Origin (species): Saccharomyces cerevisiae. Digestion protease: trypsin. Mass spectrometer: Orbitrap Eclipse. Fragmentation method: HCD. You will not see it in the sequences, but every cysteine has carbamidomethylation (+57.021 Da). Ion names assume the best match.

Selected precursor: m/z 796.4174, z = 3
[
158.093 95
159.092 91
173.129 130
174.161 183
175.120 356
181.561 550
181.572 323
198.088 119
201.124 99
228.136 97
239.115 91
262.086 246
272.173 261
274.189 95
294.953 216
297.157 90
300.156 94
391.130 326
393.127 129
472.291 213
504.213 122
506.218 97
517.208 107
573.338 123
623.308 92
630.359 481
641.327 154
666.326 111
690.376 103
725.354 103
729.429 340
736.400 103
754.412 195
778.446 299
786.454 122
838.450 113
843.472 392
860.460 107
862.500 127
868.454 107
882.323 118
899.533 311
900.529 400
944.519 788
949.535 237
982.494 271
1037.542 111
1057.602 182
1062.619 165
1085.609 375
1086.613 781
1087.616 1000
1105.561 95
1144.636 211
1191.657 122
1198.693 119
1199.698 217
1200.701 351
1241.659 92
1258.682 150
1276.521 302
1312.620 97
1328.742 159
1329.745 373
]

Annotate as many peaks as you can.
y1-NH3 at 158.09; y1 at 175.12; y4-NH3 2+ at 228.14; b2 at 239.12; y2 at 272.17; y4 at 472.29; b6 at 641.33; b7-H2O at 736.40; b7 at 754.41; y7 at 786.45; y8 at 843.47; b8 at 868.45; y9 at 944.52; b9 at 982.49; y10 at 1057.60; y11 at 1144.64; y12-NH3 at 1241.66; y12 at 1258.68

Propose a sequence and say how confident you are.
HTTSITINNFNSITGNTVSLPR (confidence 98%)